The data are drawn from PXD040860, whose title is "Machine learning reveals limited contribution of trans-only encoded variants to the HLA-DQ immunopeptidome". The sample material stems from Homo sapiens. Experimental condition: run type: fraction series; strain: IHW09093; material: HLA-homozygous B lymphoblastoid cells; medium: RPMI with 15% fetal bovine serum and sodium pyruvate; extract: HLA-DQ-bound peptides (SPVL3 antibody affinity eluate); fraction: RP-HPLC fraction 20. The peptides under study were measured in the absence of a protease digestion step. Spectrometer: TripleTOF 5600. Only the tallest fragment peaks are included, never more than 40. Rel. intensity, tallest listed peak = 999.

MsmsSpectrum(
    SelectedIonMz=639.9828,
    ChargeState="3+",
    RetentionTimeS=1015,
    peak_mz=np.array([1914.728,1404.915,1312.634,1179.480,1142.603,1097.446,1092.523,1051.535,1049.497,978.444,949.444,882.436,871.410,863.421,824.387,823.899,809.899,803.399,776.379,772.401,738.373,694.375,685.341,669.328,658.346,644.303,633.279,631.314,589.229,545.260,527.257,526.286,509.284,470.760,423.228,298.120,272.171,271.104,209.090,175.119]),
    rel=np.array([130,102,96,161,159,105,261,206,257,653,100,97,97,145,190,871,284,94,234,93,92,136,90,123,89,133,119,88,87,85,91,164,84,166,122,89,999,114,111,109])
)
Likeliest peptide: [Gln->pyro-Glu]-QFVRFDSDAASPRGEPR 0.90
Precursor error: +7.1 ppm; Explained intensity: 56%; Cleavages seen: 6 of 16; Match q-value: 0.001; Measured neutral mass: 1916.927 Da
Fragment assignments: 175.119 y1, 272.171 y2, 470.760 y9^2, 644.303 b5-17, 694.375 y6-17, 772.401 y14-17^2, 776.379 b6, 823.899 b15^2, 824.387 b15^2+i, 863.421 b7, 978.444 b8, 1049.497 b9, 1142.603 y11